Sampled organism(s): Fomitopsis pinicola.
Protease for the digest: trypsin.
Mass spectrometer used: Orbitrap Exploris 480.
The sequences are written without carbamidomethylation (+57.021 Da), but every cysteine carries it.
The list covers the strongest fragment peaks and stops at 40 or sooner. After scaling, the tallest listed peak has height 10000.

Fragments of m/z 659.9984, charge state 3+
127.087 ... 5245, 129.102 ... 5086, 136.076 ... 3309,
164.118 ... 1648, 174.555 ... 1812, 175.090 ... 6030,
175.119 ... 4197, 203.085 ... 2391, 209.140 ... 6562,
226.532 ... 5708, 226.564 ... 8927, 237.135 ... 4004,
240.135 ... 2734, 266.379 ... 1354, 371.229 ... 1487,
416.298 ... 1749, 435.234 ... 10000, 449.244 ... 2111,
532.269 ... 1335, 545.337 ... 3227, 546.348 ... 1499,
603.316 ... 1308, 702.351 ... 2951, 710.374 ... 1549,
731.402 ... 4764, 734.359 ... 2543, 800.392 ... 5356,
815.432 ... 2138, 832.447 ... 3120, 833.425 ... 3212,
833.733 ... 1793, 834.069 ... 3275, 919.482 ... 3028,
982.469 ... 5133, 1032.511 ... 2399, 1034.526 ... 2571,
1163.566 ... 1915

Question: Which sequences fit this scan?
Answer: AMEKLEIEDSTADELRK
Match confidence: confident
Competing matches: none

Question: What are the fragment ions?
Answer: a2 (175.090); y1-H2O (129.102); y6 (731.402); y4 (545.337); y7 (832.447); y8 (919.482); b6 (702.351); y9 (1034.526); b2 (203.085); b7 (815.432); y10 (1163.566); y3 (416.298); EKL internal (371.229)

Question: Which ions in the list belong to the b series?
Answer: b2, b6 and b7.